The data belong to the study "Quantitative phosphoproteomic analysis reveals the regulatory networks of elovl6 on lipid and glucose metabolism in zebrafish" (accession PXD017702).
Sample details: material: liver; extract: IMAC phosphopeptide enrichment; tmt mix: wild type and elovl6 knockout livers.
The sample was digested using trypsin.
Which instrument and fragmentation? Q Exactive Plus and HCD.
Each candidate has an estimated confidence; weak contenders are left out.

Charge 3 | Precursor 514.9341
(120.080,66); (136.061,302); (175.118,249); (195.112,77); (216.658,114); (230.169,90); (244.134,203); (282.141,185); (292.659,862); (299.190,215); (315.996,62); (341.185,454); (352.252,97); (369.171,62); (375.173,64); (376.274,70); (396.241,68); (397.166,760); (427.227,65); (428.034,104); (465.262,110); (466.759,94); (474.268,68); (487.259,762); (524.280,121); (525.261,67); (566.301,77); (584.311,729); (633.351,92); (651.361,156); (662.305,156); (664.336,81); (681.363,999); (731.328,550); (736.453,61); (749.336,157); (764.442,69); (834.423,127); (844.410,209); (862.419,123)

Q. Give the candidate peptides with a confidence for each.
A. [TMT6plex]-S[Phospho]PPASLPPPAGSR (confidence 99%)

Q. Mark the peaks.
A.
* 175.118 = y1
* 195.112 = int. PP
* 230.169 = tag ion
* 244.134 = y5²⁺
* 292.659 = y6²⁺
* 341.185 = y7²⁺
* 369.171 = a1
* 396.241 = b2-H3PO4
* 397.166 = b1
* 487.259 = y5
* 566.301 = y6-H2O
* 584.311 = y6
* 651.361 = b5-H3PO4
* 662.305 = b4
* 664.336 = y7-NH3
* 681.363 = y7
* 731.328 = b5-H2O
* 749.336 = b5
* 764.442 = b6-H3PO4
* 834.423 = a6
* 844.410 = b6-H2O
* 862.419 = b6

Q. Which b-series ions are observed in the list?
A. b1, b4, b5 and b6.

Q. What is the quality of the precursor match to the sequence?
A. Using the theoretical m/z of 514.9341, one obtains an error of -0.1 ppm.

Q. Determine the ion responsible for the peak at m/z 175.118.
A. m/z 175.118 is y1: the last residue (R), charge 1+.

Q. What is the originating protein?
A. Histone H3-like centromeric protein A (cenpa, Q803H4), residues 19 to 31.